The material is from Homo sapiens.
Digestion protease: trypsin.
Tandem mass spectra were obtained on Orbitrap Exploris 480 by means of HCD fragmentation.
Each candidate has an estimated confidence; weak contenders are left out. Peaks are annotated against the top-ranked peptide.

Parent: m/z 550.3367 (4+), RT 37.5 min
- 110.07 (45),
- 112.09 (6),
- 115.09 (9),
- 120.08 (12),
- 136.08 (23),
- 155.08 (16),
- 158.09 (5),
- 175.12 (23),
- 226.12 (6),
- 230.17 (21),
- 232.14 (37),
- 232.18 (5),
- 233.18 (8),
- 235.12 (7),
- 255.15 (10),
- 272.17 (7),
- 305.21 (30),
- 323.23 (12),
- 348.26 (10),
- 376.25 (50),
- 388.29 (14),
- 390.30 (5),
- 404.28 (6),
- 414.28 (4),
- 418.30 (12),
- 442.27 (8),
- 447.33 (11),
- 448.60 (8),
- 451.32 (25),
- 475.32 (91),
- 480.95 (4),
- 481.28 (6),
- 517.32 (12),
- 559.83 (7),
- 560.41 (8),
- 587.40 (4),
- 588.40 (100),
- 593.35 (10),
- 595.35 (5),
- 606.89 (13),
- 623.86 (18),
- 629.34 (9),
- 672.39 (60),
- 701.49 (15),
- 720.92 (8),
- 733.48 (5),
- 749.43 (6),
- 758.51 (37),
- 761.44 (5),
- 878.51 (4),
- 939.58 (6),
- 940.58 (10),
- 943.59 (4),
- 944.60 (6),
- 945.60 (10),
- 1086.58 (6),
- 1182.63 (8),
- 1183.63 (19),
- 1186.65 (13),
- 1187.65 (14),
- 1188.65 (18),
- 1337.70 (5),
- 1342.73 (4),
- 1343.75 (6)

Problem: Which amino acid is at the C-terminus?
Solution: Arginine (R)

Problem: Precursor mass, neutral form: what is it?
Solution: Mass (neutral) 2197.318 Da, computed as (m/z − 1.00728) × 4.

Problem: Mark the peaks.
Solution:
m/z 175.12: y1
m/z 272.17: y2
m/z 629.34: y6
m/z 559.83: y8^2+
m/z 595.35: y9^2+
m/z 623.86: y10^2+
m/z 672.39: y11^2+
m/z 448.60: y11^3+
m/z 720.92: y12^2+
m/z 480.95: y12^3+
m/z 749.43: y13^2+
m/z 376.25: b1
m/z 475.32: b2
m/z 588.40: b3
m/z 701.49: b4
m/z 758.51: b5
m/z 158.09: y1-NH3
m/z 255.15: y2-NH3
m/z 348.26: a1
m/z 447.33: a2
m/z 560.41: a3
m/z 155.08: int(GP)
m/z 226.12: int(PGA)
m/z 112.09: imm R-NH3
m/z 305.21: cleaved tag
m/z 481.28: y12^3+ 13C

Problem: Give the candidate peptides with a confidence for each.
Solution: [+304.2071]-AVLLGPPGAGK[+304.2071]GTQAPR
Chance of being right: 0.99

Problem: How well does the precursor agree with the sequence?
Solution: By calculation the m/z is 550.3371, which means an error of -0.7 ppm.